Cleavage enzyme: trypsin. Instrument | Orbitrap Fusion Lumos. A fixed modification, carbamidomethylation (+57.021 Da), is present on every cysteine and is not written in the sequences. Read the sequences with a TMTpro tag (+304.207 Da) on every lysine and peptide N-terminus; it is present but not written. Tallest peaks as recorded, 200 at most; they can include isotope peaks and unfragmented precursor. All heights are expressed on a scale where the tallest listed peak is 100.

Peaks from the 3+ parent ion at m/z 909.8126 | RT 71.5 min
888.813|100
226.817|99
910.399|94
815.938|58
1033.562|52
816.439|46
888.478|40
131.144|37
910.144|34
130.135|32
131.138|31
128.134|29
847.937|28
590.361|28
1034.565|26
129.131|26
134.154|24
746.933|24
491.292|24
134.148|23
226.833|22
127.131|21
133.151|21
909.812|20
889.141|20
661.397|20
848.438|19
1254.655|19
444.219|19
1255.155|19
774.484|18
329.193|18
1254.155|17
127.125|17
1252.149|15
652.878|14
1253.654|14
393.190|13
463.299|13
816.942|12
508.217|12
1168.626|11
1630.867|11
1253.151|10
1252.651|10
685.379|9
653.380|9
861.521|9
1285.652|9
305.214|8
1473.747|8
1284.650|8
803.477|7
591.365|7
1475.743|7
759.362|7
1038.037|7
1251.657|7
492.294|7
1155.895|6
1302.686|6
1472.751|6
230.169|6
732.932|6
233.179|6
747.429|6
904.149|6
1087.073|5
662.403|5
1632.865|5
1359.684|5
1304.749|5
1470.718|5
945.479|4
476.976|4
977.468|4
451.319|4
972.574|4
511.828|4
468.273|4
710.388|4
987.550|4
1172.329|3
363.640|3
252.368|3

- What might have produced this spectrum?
  WVALSGDPNDIKVTDDAM[Oxidation]R, 99%

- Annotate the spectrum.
  127.13 [reporter ion]; 127.13 [reporter ion]; 128.13 [reporter ion]; 129.13 [reporter ion]; 130.14 [reporter ion]; 131.14 [reporter ion]; 131.14 [reporter ion]; 133.15 [reporter ion]; 134.15 [reporter ion]; 134.15 [reporter ion]; 305.21 [intact tag]; 329.19 [y3-CH4SO]; 393.19 [y3]; 444.22 [y4-CH4SO]; 463.30 [a1]; 491.29 [b1]; 492.29 [b1 M+1]; 508.22 [y4]; 590.36 [b2]; 591.37 [b2 M+1]; 661.40 [b3]; 662.40 [b3 M+1]; 759.36 [y7-CH4SO]; 774.48 [b4]; 815.94 [y12-CH4SO^2+]; 816.44 [y12-CH4SO^2+ M+1]; 816.94 [y12-CH4SO^2+ M+2]; 847.94 [y12^2+]; 848.44 [y12^2+ M+1]; 861.52 [b5]; 888.48 [prec-CH4SO^3+]; 888.81 [prec-CH4SO^3+ M+1]; 889.14 [prec-CH4SO^3+ M+2]; 909.81 [prec^3+]; 910.14 [prec^3+ M+1]; 945.48 [y15-CH4SO^2+]; 977.47 [y15^2+]; 1033.56 [b7]; 1034.57 [b7 M+1]; 1304.75 [y9-CH4SO]; 1359.68 [b10]; 1630.87 [y12-CH4SO]

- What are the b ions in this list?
  b1, b2, b3, b4, b5, b7 and b10.

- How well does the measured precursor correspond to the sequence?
  -1.3 ppm, based on a calculated m/z of 909.8138.

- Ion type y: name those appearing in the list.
  y3, y4, y12 and y15.

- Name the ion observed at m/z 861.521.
  The ion at m/z 861.521 is b5, corresponding to the first 5 residues (WVALS), charge 1+.